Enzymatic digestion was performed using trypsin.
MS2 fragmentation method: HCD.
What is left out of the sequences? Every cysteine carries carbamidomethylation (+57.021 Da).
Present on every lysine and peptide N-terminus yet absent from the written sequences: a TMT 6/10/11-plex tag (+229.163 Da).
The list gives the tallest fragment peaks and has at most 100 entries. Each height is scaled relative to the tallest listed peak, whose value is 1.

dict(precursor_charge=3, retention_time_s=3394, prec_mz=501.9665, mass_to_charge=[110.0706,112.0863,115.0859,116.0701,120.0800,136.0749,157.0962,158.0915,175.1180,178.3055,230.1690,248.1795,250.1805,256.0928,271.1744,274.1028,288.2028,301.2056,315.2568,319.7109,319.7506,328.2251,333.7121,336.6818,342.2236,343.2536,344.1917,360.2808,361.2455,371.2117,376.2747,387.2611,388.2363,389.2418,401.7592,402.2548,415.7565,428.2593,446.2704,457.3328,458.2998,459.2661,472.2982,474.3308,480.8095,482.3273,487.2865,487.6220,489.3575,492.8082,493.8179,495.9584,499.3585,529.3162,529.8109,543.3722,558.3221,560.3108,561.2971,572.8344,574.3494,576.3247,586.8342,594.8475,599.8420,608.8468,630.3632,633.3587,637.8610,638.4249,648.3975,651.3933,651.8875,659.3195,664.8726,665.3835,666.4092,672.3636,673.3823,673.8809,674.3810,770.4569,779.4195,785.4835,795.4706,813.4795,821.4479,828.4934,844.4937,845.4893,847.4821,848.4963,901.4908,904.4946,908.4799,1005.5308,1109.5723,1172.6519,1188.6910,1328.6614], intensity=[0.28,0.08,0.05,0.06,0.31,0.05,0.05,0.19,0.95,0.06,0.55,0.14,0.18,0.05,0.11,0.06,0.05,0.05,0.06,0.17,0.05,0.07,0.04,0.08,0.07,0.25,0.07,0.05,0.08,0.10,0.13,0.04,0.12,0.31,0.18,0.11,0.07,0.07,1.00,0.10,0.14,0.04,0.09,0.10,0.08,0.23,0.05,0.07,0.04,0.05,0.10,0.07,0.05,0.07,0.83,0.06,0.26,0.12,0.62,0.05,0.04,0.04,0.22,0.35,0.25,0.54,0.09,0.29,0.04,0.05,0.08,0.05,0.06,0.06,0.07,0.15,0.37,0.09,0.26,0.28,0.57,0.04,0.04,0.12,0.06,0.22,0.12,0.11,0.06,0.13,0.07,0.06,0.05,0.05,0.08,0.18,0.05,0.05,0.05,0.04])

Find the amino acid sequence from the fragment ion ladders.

The precursor's neutral mass is 1502.878 Da, given m/z 501.9665 and charge 3+.

Beginning at water plus a proton (19.018), read the y ions from the C-terminus:
y1 175.1180: +156.1002 = R
y2 288.2028: +113.0848 = L/I
y4 446.2704: +158.0676 = a mass that would fit A + S, or G + T
y5 561.2971: +115.0267 = D
y6 674.3810: +113.0839 = L/I
y7 821.4479: +147.0669 = F
y8 908.4799: +87.0320 = S
y9 1005.5308: +97.0509 = P
Step from the final y ion to the whole peptide (MH+): 498.35 = a mass that would fit L/I + R, after taking off the terminal +229.16

b series (read from the N-terminus; start 1.007, a proton):
b1 343.2536: +342.2463 = L/I with the terminal +229.16
b2 499.3585: +156.1049 = R

Putting the steps together: LRPSFLD<158.0676>LR. This is not a full sequence. L stands for leucine or isoleucine, which have the same mass.

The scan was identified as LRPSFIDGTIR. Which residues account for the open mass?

158.0676: GT, 158.069 by calculation
Its calculated mass is 1502.877 Da, and the precursor gives 1502.878.

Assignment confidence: high
Annotation:
446.2704,y4
175.1180,y1
529.8109,b7²⁺
561.2971,y5
674.3810,y6
230.1690,intact tag
608.8468,b9²⁺
666.4092,b4-NH3
120.0800,F immonium
558.3221,b8²⁺
599.8420,b9-H2O²⁺
343.2536,b1
482.3273,b2-NH3
813.4795,b5-NH3
158.0915,y1-NH3
250.1805,b2²⁺
1005.5308,y9
665.3835,b10²⁺
821.4479,y7
271.1744,y2-NH3
472.2982,b6²⁺
112.0863,R-NH3 immonium
908.4799,y8
342.2236,b4²⁺
415.7565,b5²⁺
495.9584,precursor-H2O³⁺
428.2593,y4-H2O
315.2568,a1
274.1028,DGT internal
288.2028,y2
256.0928,DGT-H2O internal
499.3585,b2
333.7121,b4-NH3²⁺